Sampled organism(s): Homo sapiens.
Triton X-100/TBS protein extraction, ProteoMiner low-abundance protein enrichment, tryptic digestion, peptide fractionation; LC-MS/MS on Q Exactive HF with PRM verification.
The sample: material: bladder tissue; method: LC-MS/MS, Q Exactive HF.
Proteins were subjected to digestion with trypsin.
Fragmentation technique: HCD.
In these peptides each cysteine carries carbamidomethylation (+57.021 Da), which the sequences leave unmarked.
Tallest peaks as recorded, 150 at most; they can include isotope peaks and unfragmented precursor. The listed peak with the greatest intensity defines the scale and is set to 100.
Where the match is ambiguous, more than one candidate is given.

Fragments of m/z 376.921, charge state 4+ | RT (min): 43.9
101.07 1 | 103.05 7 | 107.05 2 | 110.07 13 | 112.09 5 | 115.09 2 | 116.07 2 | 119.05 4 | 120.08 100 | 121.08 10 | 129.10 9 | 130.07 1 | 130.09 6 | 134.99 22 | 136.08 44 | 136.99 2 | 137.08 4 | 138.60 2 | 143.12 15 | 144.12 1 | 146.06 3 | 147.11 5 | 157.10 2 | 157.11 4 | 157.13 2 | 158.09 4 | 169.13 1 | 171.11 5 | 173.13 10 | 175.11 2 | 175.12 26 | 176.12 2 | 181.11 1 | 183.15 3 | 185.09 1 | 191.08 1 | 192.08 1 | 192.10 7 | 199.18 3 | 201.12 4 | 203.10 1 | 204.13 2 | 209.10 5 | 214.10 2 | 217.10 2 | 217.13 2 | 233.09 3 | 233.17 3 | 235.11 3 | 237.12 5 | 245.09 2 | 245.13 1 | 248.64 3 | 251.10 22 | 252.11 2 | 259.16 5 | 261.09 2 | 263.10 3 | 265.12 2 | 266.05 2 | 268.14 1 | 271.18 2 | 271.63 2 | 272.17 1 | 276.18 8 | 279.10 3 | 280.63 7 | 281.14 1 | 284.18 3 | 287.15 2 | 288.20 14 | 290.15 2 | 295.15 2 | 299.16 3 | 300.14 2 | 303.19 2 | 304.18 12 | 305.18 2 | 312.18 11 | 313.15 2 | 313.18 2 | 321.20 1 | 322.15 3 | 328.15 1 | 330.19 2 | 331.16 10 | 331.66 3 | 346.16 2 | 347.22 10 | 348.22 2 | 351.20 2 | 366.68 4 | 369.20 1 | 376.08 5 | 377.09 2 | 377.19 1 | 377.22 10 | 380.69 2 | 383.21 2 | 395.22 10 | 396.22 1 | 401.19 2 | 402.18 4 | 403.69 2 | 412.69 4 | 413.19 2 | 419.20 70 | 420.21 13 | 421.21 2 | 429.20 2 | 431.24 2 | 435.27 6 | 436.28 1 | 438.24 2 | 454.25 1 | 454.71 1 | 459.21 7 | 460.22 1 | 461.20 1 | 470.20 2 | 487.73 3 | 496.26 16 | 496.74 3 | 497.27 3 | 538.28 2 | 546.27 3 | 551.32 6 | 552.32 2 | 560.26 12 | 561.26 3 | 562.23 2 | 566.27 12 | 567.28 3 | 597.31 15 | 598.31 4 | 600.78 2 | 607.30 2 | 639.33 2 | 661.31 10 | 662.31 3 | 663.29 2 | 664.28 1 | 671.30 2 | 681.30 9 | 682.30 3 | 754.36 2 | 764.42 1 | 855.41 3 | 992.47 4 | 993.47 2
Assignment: RFDFDYTTM[Oxidation]HR, probability 0.99
Mods: oxidation on M9
Molecular formula: C66H93N19O20S
Bonds covered: 9 of 10
Protein: Ubiquitin carboxyl-terminal hydrolase 47 (USP47, Q96K76)
Observed mass: 1503.655 Da
Ions assigned: 110.07 -> imm(H); 112.09 -> imm(R-NH3); 120.08 -> imm(F); 121.08 -> imm(F)+i; 136.08 -> imm(Y); 137.08 -> imm(Y)+i; 157.11 -> y1-H2O; 158.09 -> y1-NH3; 175.11 -> int TT-CO; 175.12 -> y1; 176.12 -> y1+i; 185.09 -> int TT-H2O; 203.10 -> int TT; 235.11 -> int FD-CO; 237.12 -> int YT-CO; 248.64 -> y4-CH4SO²⁺; 251.10 -> int DY-CO; 252.11 -> int DY-CO+i; 263.10 -> int FD; 265.12 -> int YT; 271.63 -> y4-H2O²⁺; 276.18 -> a2; 279.10 -> int DY; 280.63 -> y4²⁺; 281.14 -> y4²⁺+i; 287.15 -> b2-NH3; 295.15 -> y2-NH3; 299.16 -> y5-CH4SO²⁺; 304.18 -> b2; 305.18 -> b2+i; 312.18 -> y2; 313.18 -> y2+i; 322.15 -> y5-H2O²⁺; 331.16 -> y5²⁺; 331.66 -> y5²⁺+i; 380.69 -> y6-CH4SO²⁺; 395.22 -> y3-CH4SO; 396.22 -> y3-CH4SO+i; 401.19 -> b3-H2O; 402.18 -> b3-NH3; 403.69 -> y6-H2O²⁺; 412.69 -> y6²⁺; 413.19 -> y6²⁺+i; 419.20 -> b3; 420.21 -> b3+i; 421.21 -> b3+2i; 459.21 -> y3; 460.22 -> y3+i; 461.20 -> y7-H2O²⁺; 470.20 -> y7²⁺; 496.26 -> y4-CH4SO; 497.27 -> y4-CH4SO+i; 538.28 -> a4; 560.26 -> y4; 566.27 -> b4; 567.28 -> b4+i; 597.31 -> y5-CH4SO; 598.31 -> y5-CH4SO+i; 661.31 -> y5; 662.31 -> y5+i; 663.29 -> b5-H2O; 664.28 -> b5-NH3; 681.30 -> b5; 682.30 -> b5+i